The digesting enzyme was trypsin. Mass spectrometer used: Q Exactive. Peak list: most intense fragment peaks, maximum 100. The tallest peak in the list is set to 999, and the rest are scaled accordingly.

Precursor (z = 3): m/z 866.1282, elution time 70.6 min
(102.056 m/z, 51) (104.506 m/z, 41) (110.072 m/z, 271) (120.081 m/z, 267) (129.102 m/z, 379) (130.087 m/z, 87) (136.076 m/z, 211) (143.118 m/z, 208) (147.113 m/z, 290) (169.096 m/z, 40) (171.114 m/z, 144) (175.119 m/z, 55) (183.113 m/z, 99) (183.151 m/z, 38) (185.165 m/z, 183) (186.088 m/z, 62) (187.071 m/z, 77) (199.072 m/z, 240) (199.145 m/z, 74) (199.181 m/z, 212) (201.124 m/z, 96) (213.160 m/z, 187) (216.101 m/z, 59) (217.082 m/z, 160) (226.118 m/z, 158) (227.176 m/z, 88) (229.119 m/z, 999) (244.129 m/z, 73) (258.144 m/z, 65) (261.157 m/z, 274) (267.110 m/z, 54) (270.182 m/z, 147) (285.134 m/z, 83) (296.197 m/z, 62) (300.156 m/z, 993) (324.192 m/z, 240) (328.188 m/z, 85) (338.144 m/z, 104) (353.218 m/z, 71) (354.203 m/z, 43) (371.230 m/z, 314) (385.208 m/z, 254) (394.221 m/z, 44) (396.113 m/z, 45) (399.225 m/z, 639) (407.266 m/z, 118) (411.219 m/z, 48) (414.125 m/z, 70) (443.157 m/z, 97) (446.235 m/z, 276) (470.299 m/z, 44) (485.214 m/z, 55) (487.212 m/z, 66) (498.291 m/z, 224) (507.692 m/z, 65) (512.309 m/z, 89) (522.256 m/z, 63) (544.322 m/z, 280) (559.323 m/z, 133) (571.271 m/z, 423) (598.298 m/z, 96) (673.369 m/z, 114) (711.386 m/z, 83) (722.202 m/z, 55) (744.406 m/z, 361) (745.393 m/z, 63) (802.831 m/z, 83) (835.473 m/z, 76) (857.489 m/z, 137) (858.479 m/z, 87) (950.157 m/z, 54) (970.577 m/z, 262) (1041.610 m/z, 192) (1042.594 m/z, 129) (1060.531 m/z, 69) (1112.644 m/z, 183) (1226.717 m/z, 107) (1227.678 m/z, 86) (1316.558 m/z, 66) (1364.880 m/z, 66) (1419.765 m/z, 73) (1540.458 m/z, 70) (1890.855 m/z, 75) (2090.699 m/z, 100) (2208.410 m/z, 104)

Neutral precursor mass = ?
2595.363 Da, which is the difference m/z − 1.00728 multiplied by 3.

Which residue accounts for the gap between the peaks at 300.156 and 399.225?
The spacing of 99.069 matches valine (V), whose residue mass is 99.068.

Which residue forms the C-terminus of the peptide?
Lysine (K)

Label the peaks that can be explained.
147.113 → y(1)+
407.266 → y(3)+
544.322 → y(4)+
673.369 → y(5)+
744.406 → y(6)+
857.489 → y(7)+
970.577 → y(8)+
1041.610 → y(9)+
1112.644 → y(10)+
229.119 → b(2)+
300.156 → b(3)+
399.225 → b(4)+
498.291 → b(5)+
129.102 → y(1)-H2O+
130.087 → y(1)-NH3+
512.309 → y(9)-H2O++
201.124 → a(2)+
371.230 → a(4)+
470.299 → a(5)+
143.118 → internal AV-CO
171.114 → internal AV
185.165 → internal VI-CO
186.088 → internal NA
187.071 → internal DA
199.145 → internal VV
199.181 → internal II-CO
213.160 → internal VI
227.176 → internal II
267.110 → internal EH
270.182 → internal AVV
285.134 → internal HF
338.144 → internal AEH
385.208 → internal DAVV
485.214 → internal AEHF
102.056 → imm. E
110.072 → imm. H
120.081 → imm. F

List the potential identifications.
LDAVVIIGGDDSNTNAALLAEHFIK
Certainty: 99%

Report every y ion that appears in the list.
y1, y3, y4, y5, y6, y7, y8, y9 and y10.

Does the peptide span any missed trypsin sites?
None present.